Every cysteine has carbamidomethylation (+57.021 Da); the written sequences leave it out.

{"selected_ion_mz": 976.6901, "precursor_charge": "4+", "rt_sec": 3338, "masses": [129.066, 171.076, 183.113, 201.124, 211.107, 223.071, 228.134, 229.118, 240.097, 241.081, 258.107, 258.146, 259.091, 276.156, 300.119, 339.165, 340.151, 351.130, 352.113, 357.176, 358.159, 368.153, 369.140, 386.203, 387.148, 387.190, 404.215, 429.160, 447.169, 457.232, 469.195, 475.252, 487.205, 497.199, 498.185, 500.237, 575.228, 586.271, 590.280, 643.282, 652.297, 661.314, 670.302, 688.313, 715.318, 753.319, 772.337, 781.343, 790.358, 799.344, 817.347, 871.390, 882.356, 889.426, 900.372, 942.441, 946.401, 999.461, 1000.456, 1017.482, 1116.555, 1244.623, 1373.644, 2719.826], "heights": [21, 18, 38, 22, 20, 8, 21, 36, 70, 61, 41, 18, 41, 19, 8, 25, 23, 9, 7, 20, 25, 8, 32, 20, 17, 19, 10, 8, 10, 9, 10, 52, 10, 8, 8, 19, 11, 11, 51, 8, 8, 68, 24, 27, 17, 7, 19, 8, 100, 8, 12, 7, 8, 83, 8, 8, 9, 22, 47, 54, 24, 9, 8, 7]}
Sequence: STEEQLEEQQQQEEEVEEVEVEQVQVEADAQEK with an M+1 precursor [90%]
Modifications: none | Molecular formula: C159H252N42O72 | Calculated mass: 3901.7349 Da | Intensity explained: 85% | Bonds covered: 16 of 32 | Source protein: BTB/POZ domain-containing protein KCTD17 (KCTD17, Q8N5Z5) | Species: Homo sapiens | Stretches of unproven order: S1-E4, Q9-V21, E32-K33
Fragment assignments: 276.156 = y2 | 404.215 = y3 | 475.252 = y4 | 590.280 = y5 | 661.314 = y6 | 790.358 = y7 | 889.426 = y8 | 1017.482 = y9 | 1116.555 = y10 | 1244.623 = y11 | 1373.644 = y12 | 447.169 = b4 | 575.228 = b5 | 688.313 = b6 | 817.347 = b7 | 946.401 = b8 | 258.146 = y2-H2O | 386.203 = y3-H2O | 387.190 = y3-NH3 | 457.232 = y4-H2O | 772.337 = y7-H2O | 999.461 = y9-H2O | 1000.456 = y9-NH3 | 500.237 = y9-H2O²⁺ | 171.076 = b2-H2O | 300.119 = b3-H2O | 429.160 = b4-H2O | 670.302 = b6-H2O | 799.344 = b7-H2O | 201.124 = EV-CO internal | 211.107 = EV-H2O internal | 228.134 = QV internal | 229.118 = EV internal | 240.097 = EQ-H2O internal | 241.081 = EE-H2O internal | 258.107 = EQ internal | 259.091 = EE internal | 339.165 = VEQ-H2O internal | 340.151 = EEV-H2O internal | 357.176 = VEQ internal | 358.159 = EEV internal | 369.140 = EEQ-H2O internal | 387.148 = EEQ internal | 487.205 = EEEV internal

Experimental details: Species of origin: Homo sapiens. The proteins had been digested by trypsin. Fragmented using HCD.